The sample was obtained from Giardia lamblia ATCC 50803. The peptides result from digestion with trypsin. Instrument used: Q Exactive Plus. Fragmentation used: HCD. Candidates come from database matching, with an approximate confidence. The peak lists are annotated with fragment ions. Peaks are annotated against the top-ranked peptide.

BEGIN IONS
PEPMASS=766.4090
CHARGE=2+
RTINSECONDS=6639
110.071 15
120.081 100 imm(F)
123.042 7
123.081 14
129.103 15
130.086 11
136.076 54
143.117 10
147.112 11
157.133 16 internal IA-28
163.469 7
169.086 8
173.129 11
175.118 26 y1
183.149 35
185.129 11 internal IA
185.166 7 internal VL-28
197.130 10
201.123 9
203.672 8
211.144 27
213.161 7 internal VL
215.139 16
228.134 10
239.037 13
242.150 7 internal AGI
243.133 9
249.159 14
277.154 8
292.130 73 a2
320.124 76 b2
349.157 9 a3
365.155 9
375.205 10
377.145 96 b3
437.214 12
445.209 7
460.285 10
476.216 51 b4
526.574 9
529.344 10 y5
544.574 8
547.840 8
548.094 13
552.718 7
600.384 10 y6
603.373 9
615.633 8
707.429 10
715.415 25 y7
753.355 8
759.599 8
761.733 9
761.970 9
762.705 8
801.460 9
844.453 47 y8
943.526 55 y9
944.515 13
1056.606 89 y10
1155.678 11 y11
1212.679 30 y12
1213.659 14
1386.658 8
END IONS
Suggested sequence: (cam)-DFGVLVEDAGIALR (confidence 45%); or D(cam)FGVLVEDAGIALR (confidence 25%); or something unlisted (confidence 30%)
Observed mass: 1530.803 Da